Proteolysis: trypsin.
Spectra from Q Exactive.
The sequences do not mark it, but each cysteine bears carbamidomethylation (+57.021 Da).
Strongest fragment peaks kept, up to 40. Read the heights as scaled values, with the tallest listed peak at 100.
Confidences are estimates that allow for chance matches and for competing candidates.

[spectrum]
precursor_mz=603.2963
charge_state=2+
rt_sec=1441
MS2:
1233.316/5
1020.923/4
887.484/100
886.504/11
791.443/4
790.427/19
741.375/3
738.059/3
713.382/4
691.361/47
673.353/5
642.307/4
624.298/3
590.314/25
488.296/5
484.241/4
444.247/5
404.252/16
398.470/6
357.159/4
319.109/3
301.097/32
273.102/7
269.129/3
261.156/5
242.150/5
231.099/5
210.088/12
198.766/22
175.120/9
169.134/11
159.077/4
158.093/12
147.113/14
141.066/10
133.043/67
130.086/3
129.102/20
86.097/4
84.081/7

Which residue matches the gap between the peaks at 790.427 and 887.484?
The gap amounts to 97.057; the matching residue is proline (P) at residue mass 97.053.

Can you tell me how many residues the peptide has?
12 residues.

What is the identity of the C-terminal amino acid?
Lysine, written K.

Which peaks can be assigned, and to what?
84.081 = Imm-K-NH3, 129.102 = y1-H2O, 130.086 = y1-NH3, 133.043 = Imm-C(cam), 141.066 = b2-H2O, 147.113 = y1, 159.077 = b2, 231.099 = int. Q(+0.98)T, 301.097 = b3-H2O, 319.109 = b3, 357.159 = int. CPV, 404.252 = y4, 444.247 = y9++, 484.241 = int. PVTGQ(+0.98), 590.314 = y6, 673.353 = y7-H2O, 691.361 = y7, 790.427 = y8, 887.484 = y9

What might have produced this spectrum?
1. GTCPVTGQ(+0.98)TGVK (high)